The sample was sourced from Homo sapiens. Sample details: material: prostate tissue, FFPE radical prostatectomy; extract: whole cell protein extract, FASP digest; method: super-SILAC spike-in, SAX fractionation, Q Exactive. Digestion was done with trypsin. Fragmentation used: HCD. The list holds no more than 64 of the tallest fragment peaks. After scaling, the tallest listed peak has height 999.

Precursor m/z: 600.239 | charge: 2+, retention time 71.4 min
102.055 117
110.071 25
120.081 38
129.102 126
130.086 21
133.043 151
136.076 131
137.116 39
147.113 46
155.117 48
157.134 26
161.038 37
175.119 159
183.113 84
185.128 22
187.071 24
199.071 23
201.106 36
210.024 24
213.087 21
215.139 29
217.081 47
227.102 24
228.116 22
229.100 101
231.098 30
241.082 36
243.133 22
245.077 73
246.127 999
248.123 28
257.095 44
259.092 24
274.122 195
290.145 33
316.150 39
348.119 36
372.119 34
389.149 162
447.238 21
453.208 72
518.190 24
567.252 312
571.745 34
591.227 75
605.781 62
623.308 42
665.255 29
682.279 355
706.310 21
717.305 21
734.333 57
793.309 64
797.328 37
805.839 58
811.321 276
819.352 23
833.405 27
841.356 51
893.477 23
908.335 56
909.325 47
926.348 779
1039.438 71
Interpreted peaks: 175.119 = y1 | 290.145 = y2 | 453.208 = y3 | 567.252 = y4 | 682.279 = y5 | 811.321 = y6 | 926.348 = y7 | 1039.438 = y8 | 274.122 = b2 | 389.149 = b3 | 518.190 = b4 | 665.255 = y5-NH3 | 793.309 = y6-H2O | 908.335 = y7-H2O | 909.325 = y7-NH3 | 133.043 = a1 | 246.127 = a2 | 591.227 = precursor-H2O²⁺ | 217.081 = int(DE-CO) | 245.077 = int(DE) | 102.055 = immonium E | 136.076 = immonium Y
Interpretation: C(+57.02)LDEN(+0.98)NYDR (0.98)
Modified residues: carbamidomethylation on C1 and deamidation on N5; Matched intensity: 73%; Protein's organism: Homo sapiens; Order not shown by the fragments: none